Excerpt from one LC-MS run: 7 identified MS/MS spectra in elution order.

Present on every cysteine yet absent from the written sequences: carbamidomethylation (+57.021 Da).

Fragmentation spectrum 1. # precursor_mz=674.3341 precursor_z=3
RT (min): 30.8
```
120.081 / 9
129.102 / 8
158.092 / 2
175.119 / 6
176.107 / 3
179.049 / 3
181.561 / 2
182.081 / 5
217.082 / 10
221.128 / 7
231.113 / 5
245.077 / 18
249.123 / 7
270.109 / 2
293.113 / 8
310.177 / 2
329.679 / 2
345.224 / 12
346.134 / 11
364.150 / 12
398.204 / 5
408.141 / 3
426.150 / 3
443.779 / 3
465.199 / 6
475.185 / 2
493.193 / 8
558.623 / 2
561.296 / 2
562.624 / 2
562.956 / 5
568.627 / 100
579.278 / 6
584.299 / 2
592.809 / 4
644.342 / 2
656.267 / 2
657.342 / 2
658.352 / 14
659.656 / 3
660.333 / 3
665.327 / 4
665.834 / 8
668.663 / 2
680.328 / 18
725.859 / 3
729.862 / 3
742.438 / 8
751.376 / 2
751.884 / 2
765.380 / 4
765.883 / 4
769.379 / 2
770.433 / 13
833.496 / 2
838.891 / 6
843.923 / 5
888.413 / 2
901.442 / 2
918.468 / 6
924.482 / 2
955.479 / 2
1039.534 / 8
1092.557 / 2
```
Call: TTDPRMARSSPYPTDVAR, probable, 90%
Chemical formula: C84H137N27O29S | Monoisotopic mass: 2019.9796 Da | Order not shown by the fragments: T1-D3, P4-R5, A7-S10, P11-Y12, T14-D15, V16-A17
Labelled peaks:
```
120.081 / 9 = ?
129.102 / 8 = ?
158.092 / 2 = y1-NH3
175.119 / 6 = y1
176.107 / 3 = ?
179.049 / 3 = ?
181.561 / 2 = ?
182.081 / 5 = ?
217.082 / 10 = ?
221.128 / 7 = ?
231.113 / 5 = ?
245.077 / 18 = ?
249.123 / 7 = ?
270.109 / 2 = ?
293.113 / 8 = ?
310.177 / 2 = ?
329.679 / 2 = y6++
345.224 / 12 = y3
346.134 / 11 = ?
364.150 / 12 = ?
398.204 / 5 = ?
408.141 / 3 = ?
426.150 / 3 = ?
443.779 / 3 = ?
465.199 / 6 = ?
475.185 / 2 = ?
493.193 / 8 = ?
558.623 / 2 = ?
561.296 / 2 = y5
562.624 / 2 = ?
562.956 / 5 = ?
568.627 / 100 = y15+++
579.278 / 6 = ?
584.299 / 2 = ?
592.809 / 4 = ?
644.342 / 2 = ?
656.267 / 2 = ?
657.342 / 2 = ?
658.352 / 14 = y6
659.656 / 3 = ?
660.333 / 3 = y12++
665.327 / 4 = ?
665.834 / 8 = ?
668.663 / 2 = p-NH3+++
680.328 / 18 = ?
725.859 / 3 = y13++
729.862 / 3 = ?
742.438 / 8 = ?
751.376 / 2 = ?
751.884 / 2 = ?
765.380 / 4 = ?
765.883 / 4 = ?
769.379 / 2 = ?
770.433 / 13 = ?
833.496 / 2 = ?
838.891 / 6 = b15++
843.923 / 5 = y15-NH3++
888.413 / 2 = ?
901.442 / 2 = y8-NH3
918.468 / 6 = y8
924.482 / 2 = ?
955.479 / 2 = ?
1039.534 / 8 = ?
1092.557 / 2 = ?
```

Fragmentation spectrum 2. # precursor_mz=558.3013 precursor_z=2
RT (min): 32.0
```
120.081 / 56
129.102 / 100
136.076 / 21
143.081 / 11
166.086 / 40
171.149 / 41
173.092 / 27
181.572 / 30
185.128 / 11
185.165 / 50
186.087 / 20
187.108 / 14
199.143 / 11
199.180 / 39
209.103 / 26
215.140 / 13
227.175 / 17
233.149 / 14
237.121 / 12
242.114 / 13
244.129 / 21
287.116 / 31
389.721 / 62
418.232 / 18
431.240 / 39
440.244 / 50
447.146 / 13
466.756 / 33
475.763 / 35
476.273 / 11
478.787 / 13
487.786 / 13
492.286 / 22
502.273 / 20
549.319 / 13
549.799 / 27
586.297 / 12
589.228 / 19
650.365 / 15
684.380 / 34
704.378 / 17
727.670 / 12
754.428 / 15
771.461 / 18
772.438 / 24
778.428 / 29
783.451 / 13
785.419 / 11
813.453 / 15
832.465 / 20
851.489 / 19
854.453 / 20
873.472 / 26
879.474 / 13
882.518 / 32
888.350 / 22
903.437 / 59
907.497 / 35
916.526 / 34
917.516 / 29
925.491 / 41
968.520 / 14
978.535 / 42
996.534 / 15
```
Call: HAARTIQTAF, confident, 99%
Chemical formula: C49H78N16O14 | Monoisotopic mass: 1114.5883 Da | Order not shown by the fragments: A3-I6
Labelled peaks:
```
120.081 / 56 = immonium F
129.102 / 100 = ?
136.076 / 21 = ?
143.081 / 11 = ?
166.086 / 40 = y1
171.149 / 41 = ?
173.092 / 27 = ?
181.572 / 30 = ?
185.128 / 11 = ?
185.165 / 50 = ?
186.087 / 20 = ?
187.108 / 14 = ?
199.143 / 11 = ?
199.180 / 39 = ?
209.103 / 26 = b2
215.140 / 13 = ?
227.175 / 17 = ?
233.149 / 14 = ?
237.121 / 12 = y2
242.114 / 13 = ?
244.129 / 21 = ?
287.116 / 31 = ?
389.721 / 62 = b7++
418.232 / 18 = b4-H2O
431.240 / 39 = b8-H2O++
440.244 / 50 = b8++
447.146 / 13 = ?
466.756 / 33 = b9-H2O++
475.763 / 35 = b9++
476.273 / 11 = ?
478.787 / 13 = ?
487.786 / 13 = ?
492.286 / 22 = ?
502.273 / 20 = ?
549.319 / 13 = ?
549.799 / 27 = p-NH3++
586.297 / 12 = ?
589.228 / 19 = ?
650.365 / 15 = b6
684.380 / 34 = ?
704.378 / 17 = ?
727.670 / 12 = ?
754.428 / 15 = ?
771.461 / 18 = ?
772.438 / 24 = ?
778.428 / 29 = b7
783.451 / 13 = ?
785.419 / 11 = ?
813.453 / 15 = ?
832.465 / 20 = ?
851.489 / 19 = ?
854.453 / 20 = ?
873.472 / 26 = ?
879.474 / 13 = b8
882.518 / 32 = ?
888.350 / 22 = ?
903.437 / 59 = ?
907.497 / 35 = y8
916.526 / 34 = ?
917.516 / 29 = ?
925.491 / 41 = ?
968.520 / 14 = ?
978.535 / 42 = y9
996.534 / 15 = ?
```

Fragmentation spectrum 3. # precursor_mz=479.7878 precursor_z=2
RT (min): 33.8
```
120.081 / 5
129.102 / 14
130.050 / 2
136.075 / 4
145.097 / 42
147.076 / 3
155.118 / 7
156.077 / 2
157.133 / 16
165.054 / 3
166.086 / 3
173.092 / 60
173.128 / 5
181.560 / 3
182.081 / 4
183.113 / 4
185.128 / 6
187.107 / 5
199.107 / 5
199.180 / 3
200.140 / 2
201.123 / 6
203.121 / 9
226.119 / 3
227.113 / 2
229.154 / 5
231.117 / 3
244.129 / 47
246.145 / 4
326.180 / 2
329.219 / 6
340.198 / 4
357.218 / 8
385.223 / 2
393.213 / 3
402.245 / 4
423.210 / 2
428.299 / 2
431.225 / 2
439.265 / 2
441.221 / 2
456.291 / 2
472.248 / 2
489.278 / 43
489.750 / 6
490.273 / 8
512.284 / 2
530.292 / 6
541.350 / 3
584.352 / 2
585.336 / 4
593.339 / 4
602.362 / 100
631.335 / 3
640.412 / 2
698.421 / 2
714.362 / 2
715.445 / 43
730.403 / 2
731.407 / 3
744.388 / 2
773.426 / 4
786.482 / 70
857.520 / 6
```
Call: TAAIISRVQ, confident, 99%
Chemical formula: C41H75N13O13 | Monoisotopic mass: 957.5607 Da | Order not shown by the fragments: none
Labelled peaks:
```
120.081 / 5 = ?
129.102 / 14 = ?
130.050 / 2 = y1-NH3
136.075 / 4 = ?
145.097 / 42 = a2
147.076 / 3 = y1
155.118 / 7 = ?
156.077 / 2 = ?
157.133 / 16 = internal AI-CO
165.054 / 3 = ?
166.086 / 3 = ?
173.092 / 60 = b2
173.128 / 5 = internal IS-CO
181.560 / 3 = ?
182.081 / 4 = ?
183.113 / 4 = internal IS-H2O
185.128 / 6 = internal AI
187.107 / 5 = ?
199.107 / 5 = ?
199.180 / 3 = ?
200.140 / 2 = ?
201.123 / 6 = internal IS
203.121 / 9 = ?
226.119 / 3 = b3-H2O
227.113 / 2 = ?
229.154 / 5 = ?
231.117 / 3 = ?
244.129 / 47 = b3
246.145 / 4 = y2
326.180 / 2 = ?
329.219 / 6 = ?
340.198 / 4 = ?
357.218 / 8 = ?
385.223 / 2 = y3-NH3
393.213 / 3 = ?
402.245 / 4 = y3
423.210 / 2 = ?
428.299 / 2 = ?
431.225 / 2 = ?
439.265 / 2 = ?
441.221 / 2 = ?
456.291 / 2 = internal ISRV
472.248 / 2 = y4-NH3
489.278 / 43 = y4
489.750 / 6 = ?
490.273 / 8 = ?
512.284 / 2 = ?
530.292 / 6 = ?
541.350 / 3 = ?
584.352 / 2 = y5-H2O
585.336 / 4 = y5-NH3
593.339 / 4 = ?
602.362 / 100 = y5
631.335 / 3 = ?
640.412 / 2 = ?
698.421 / 2 = y6-NH3
714.362 / 2 = ?
715.445 / 43 = y6
730.403 / 2 = ?
731.407 / 3 = ?
744.388 / 2 = ?
773.426 / 4 = ?
786.482 / 70 = y7
857.520 / 6 = y8
```

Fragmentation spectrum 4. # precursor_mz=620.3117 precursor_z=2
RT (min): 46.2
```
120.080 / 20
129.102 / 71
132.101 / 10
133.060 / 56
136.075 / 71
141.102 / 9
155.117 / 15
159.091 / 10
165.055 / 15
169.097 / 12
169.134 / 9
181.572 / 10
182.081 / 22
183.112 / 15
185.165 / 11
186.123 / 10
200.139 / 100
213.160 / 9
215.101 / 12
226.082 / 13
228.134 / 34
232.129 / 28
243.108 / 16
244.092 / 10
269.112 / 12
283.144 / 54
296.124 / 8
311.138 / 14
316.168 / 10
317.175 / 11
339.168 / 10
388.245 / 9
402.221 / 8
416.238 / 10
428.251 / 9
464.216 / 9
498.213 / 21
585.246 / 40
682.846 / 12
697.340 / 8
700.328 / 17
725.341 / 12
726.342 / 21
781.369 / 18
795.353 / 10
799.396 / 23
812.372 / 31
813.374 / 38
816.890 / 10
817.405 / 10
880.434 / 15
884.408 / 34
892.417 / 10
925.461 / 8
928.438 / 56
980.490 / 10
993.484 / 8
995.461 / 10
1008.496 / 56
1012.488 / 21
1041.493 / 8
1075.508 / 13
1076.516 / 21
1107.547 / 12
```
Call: NLSCIHSPVVN, confident, 99%
Chemical formula: C52H86N16O17S | Monoisotopic mass: 1238.6078 Da | Order not shown by the fragments: N1-L2, C4-H6, P8-V9
Labelled peaks:
```
120.080 / 20 = ?
129.102 / 71 = ?
132.101 / 10 = ?
133.060 / 56 = y1
136.075 / 71 = ?
141.102 / 9 = ?
155.117 / 15 = ?
159.091 / 10 = ?
165.055 / 15 = ?
169.097 / 12 = ?
169.134 / 9 = ?
181.572 / 10 = ?
182.081 / 22 = ?
183.112 / 15 = ?
185.165 / 11 = ?
186.123 / 10 = ?
200.139 / 100 = a2
213.160 / 9 = ?
215.101 / 12 = y2-NH3
226.082 / 13 = ?
228.134 / 34 = b2
232.129 / 28 = y2
243.108 / 16 = ?
244.092 / 10 = ?
269.112 / 12 = ?
283.144 / 54 = ?
296.124 / 8 = ?
311.138 / 14 = ?
316.168 / 10 = ?
317.175 / 11 = ?
339.168 / 10 = ?
388.245 / 9 = ?
402.221 / 8 = ?
416.238 / 10 = ?
428.251 / 9 = y4
464.216 / 9 = ?
498.213 / 21 = internal SCIH
585.246 / 40 = ?
682.846 / 12 = ?
697.340 / 8 = ?
700.328 / 17 = ?
725.341 / 12 = b6
726.342 / 21 = ?
781.369 / 18 = ?
795.353 / 10 = b7-NH3
799.396 / 23 = ?
812.372 / 31 = b7
813.374 / 38 = ?
816.890 / 10 = ?
817.405 / 10 = ?
880.434 / 15 = ?
884.408 / 34 = ?
892.417 / 10 = ?
925.461 / 8 = y8
928.438 / 56 = ?
980.490 / 10 = ?
993.484 / 8 = ?
995.461 / 10 = y9-NH3
1008.496 / 56 = b9
1012.488 / 21 = y9
1041.493 / 8 = ?
1075.508 / 13 = ?
1076.516 / 21 = ?
1107.547 / 12 = ?
```

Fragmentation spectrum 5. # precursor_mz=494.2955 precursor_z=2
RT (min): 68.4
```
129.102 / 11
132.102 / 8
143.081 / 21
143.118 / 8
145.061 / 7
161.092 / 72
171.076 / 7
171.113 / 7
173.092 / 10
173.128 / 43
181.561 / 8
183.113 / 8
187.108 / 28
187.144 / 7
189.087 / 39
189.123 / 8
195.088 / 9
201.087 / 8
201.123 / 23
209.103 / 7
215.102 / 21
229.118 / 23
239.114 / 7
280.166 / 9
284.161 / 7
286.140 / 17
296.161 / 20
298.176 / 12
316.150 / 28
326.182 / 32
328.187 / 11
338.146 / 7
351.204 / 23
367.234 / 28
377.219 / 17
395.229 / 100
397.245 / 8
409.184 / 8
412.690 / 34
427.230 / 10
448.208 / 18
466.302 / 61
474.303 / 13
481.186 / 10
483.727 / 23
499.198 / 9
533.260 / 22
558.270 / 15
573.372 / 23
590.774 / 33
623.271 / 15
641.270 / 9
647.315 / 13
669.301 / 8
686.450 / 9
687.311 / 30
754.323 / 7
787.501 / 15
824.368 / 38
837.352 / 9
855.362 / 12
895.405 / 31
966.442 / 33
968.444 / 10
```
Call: AETLVSRVL, probable, 90%
Chemical formula: C43H78N12O14 | Monoisotopic mass: 986.5760 Da | Order not shown by the fragments: A1-E2, S6-V8
Labelled peaks:
```
129.102 / 11 = ?
132.102 / 8 = y1
143.081 / 21 = ?
143.118 / 8 = ?
145.061 / 7 = ?
161.092 / 72 = ?
171.076 / 7 = ?
171.113 / 7 = ?
173.092 / 10 = a2
173.128 / 43 = ?
181.561 / 8 = ?
183.113 / 8 = ?
187.108 / 28 = ?
187.144 / 7 = ?
189.087 / 39 = ?
189.123 / 8 = ?
195.088 / 9 = ?
201.087 / 8 = b2
201.123 / 23 = ?
209.103 / 7 = ?
215.102 / 21 = ?
229.118 / 23 = ?
239.114 / 7 = ?
280.166 / 9 = ?
284.161 / 7 = ?
286.140 / 17 = ?
296.161 / 20 = ?
298.176 / 12 = ?
316.150 / 28 = ?
326.182 / 32 = ?
328.187 / 11 = ?
338.146 / 7 = ?
351.204 / 23 = ?
367.234 / 28 = ?
377.219 / 17 = ?
395.229 / 100 = ?
397.245 / 8 = ?
409.184 / 8 = ?
412.690 / 34 = ?
427.230 / 10 = ?
448.208 / 18 = ?
466.302 / 61 = ?
474.303 / 13 = y4
481.186 / 10 = ?
483.727 / 23 = ?
499.198 / 9 = ?
533.260 / 22 = ?
558.270 / 15 = ?
573.372 / 23 = y5
590.774 / 33 = ?
623.271 / 15 = ?
641.270 / 9 = ?
647.315 / 13 = ?
669.301 / 8 = ?
686.450 / 9 = y6
687.311 / 30 = ?
754.323 / 7 = ?
787.501 / 15 = y7
824.368 / 38 = ?
837.352 / 9 = ?
855.362 / 12 = ?
895.405 / 31 = ?
966.442 / 33 = ?
968.444 / 10 = ?
```

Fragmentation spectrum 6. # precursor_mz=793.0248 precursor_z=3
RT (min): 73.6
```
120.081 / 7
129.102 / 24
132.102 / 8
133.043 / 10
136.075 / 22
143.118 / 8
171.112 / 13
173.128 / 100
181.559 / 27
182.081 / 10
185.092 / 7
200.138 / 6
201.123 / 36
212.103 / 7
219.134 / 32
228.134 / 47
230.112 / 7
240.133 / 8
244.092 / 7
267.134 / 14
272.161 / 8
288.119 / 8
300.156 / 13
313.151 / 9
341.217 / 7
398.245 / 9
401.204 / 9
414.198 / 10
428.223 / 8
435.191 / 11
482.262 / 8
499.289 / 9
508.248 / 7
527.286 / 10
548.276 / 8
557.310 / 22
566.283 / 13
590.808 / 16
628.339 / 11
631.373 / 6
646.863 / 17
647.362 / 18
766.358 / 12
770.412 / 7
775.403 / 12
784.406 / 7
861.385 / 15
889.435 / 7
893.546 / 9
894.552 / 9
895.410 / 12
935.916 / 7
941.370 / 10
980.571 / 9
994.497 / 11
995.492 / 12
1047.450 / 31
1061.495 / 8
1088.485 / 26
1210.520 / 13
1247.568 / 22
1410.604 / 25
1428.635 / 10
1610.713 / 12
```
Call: TVAQNERFDADYAEKMAGCSL via the M+1 peak, probable, 90%
Chemical formula: C99H154N28O36S2 | Monoisotopic mass: 2375.0522 Da | Order not shown by the fragments: T1-V2, Q4-D9, A10-D11, Y12-A13, K15-C19
Labelled peaks:
```
120.081 / 7 = immonium F
129.102 / 24 = ?
132.102 / 8 = y1
133.043 / 10 = immonium C(cam)
136.075 / 22 = immonium Y
143.118 / 8 = ?
171.112 / 13 = ?
173.128 / 100 = a2
181.559 / 27 = ?
182.081 / 10 = ?
185.092 / 7 = ?
200.138 / 6 = ?
201.123 / 36 = b2
212.103 / 7 = ?
219.134 / 32 = y2
228.134 / 47 = ?
230.112 / 7 = ?
240.133 / 8 = ?
244.092 / 7 = ?
267.134 / 14 = ?
272.161 / 8 = b3
288.119 / 8 = ?
300.156 / 13 = ?
313.151 / 9 = ?
341.217 / 7 = ?
398.245 / 9 = ?
401.204 / 9 = ?
414.198 / 10 = ?
428.223 / 8 = ?
435.191 / 11 = ?
482.262 / 8 = ?
499.289 / 9 = ?
508.248 / 7 = ?
527.286 / 10 = ?
548.276 / 8 = ?
557.310 / 22 = ?
566.283 / 13 = ?
590.808 / 16 = ?
628.339 / 11 = ?
631.373 / 6 = ?
646.863 / 17 = ?
647.362 / 18 = ?
766.358 / 12 = y7
770.412 / 7 = ?
775.403 / 12 = ?
784.406 / 7 = ?
861.385 / 15 = b15-NH3++
889.435 / 7 = ?
893.546 / 9 = ?
894.552 / 9 = ?
895.410 / 12 = y8
935.916 / 7 = ?
941.370 / 10 = ?
980.571 / 9 = ?
994.497 / 11 = ?
995.492 / 12 = ?
1047.450 / 31 = ?
1061.495 / 8 = b9
1088.485 / 26 = y19++
1210.520 / 13 = ?
1247.568 / 22 = b11
1410.604 / 25 = ?
1428.635 / 10 = ?
1610.713 / 12 = b14
```

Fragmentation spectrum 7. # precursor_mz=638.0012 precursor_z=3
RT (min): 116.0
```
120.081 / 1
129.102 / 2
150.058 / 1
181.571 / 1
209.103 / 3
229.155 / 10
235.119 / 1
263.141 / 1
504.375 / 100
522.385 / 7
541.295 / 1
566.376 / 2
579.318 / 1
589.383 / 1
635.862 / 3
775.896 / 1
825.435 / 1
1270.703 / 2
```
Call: AHLEEERDLKITDVIM, probable, 90%
Chemical formula: C82H138N22O28S | Monoisotopic mass: 1910.9772 Da | Order not shown by the fragments: A1-H2, L3-D13
Labelled peaks:
```
120.081 / 1 = ?
129.102 / 2 = ?
150.058 / 1 = y1
181.571 / 1 = ?
209.103 / 3 = b2
229.155 / 10 = ?
235.119 / 1 = ?
263.141 / 1 = y2
504.375 / 100 = ?
522.385 / 7 = ?
541.295 / 1 = ?
566.376 / 2 = ?
579.318 / 1 = ?
589.383 / 1 = ?
635.862 / 3 = ?
775.896 / 1 = b13++
825.435 / 1 = b14++
1270.703 / 2 = ?
```

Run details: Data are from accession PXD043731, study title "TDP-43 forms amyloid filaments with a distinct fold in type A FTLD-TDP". The biological material was derived from Homo sapiens. The study determines cryo-EM structures of assembled TDP-43 filaments from prefrontal cortex of individuals with type A FTLD-TDP. Mass spectrometry of the sarkosyl-insoluble, pronase-treated filament fraction was used to identify post-translational modifications of assembled TDP-43. The two runs are STAGE-tip fractions of chymotryptic digests; there is no control group. Protease for the digest: chymotrypsin. Instrument: Orbitrap Eclipse; fragmentation: HCD.